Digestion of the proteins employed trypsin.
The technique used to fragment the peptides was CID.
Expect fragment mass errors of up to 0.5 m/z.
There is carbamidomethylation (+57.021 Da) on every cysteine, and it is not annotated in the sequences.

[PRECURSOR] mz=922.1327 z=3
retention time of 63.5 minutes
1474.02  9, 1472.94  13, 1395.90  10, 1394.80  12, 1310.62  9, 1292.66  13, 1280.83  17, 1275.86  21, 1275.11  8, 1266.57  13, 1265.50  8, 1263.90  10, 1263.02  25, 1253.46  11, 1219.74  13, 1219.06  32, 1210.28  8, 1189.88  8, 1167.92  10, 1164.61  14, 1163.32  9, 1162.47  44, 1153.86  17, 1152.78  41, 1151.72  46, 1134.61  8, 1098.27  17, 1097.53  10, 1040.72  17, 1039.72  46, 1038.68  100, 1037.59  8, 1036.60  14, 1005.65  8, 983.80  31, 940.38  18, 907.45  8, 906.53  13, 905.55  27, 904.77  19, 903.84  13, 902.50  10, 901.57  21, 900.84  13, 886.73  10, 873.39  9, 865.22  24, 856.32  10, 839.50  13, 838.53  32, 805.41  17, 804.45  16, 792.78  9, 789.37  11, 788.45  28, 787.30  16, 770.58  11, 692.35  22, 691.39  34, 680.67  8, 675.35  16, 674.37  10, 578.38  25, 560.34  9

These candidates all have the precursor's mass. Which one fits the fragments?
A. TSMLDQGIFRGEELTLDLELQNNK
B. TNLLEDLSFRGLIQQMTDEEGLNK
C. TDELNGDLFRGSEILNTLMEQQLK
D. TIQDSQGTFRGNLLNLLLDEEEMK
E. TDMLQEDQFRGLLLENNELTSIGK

Option B, TNLLEDLSFRGLIQQMTDEEGLNK.

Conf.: 99%
Fragment assignments:
| m/z | ion |
|---|---|
| 560.34 | y5 |
| 804.45 | y7 |
| 905.55 | y8 |
| 1036.60 | y9 |
| 1164.61 | y10 |
| 1292.66 | y11 |
| 788.45 | y14 2+ |
| 940.38 | y16 2+ |
| 983.80 | y17 2+ |
| 1097.53 | y19 2+ |
| 1162.47 | y20 2+ |
| 1219.06 | y21 2+ |
| 1275.11 | y22 2+ |
| 1189.88 | b10 |
| 680.67 | b12 2+ |
| 1472.94 | b13 |
| 865.22 | b15 2+ |
| 1038.68 | b18 2+ |
| 1167.92 | b20 2+ |
| 906.53 | y8 M+1 |
| 1037.59 | y9 M+1 |
| 1474.02 | b13 M+1 |